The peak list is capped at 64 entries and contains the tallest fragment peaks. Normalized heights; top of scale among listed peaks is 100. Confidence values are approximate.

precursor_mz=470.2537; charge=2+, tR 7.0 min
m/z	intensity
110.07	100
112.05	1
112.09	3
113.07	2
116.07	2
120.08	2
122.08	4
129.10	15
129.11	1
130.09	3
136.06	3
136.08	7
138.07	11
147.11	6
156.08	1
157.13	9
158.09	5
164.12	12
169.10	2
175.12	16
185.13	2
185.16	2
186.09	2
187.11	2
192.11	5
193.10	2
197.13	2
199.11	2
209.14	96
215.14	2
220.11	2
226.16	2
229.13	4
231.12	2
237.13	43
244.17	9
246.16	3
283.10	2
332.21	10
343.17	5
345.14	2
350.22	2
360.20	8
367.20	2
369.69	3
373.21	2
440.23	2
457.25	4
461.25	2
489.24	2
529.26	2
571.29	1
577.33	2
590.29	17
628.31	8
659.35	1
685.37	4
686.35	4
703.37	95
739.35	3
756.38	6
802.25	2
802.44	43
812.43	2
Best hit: HVLTENAR
ID confidence: 0.99
Other contenders: nothing close
Chemical formula: C39H66N14O13
Precursor error: -0.6 ppm
Explained intensity: 76%
Measured neutral mass: 938.493 Da
Assignments:
ion	m/z
y1	175.12
y2	246.16
y3	360.20
y4	489.24
y5	590.29
y6	703.37
y7	802.44
b2	237.13
b3	350.22
y1-17	158.09
y2-17	229.13
y3-17	343.17
y6-18	685.37
y6-17	686.35
b3-18	332.21
a2	209.14
parent-18^2	461.25
int NA	186.09
int LT-18	197.13
int LT	215.14
int TEN	345.14
Imm-H	110.07
Imm-R-17	112.09
Imm-R	129.11

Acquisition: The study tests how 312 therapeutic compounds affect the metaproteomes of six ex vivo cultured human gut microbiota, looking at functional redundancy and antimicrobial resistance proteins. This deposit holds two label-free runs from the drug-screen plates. Recorded for this sample: organism: human gut metagenome; material: feces (ex vivo cultured gut microbiota). Proteins were digested with trypsin. Tandem mass spectra were obtained on Orbitrap Exploris 480 by means of HCD fragmentation.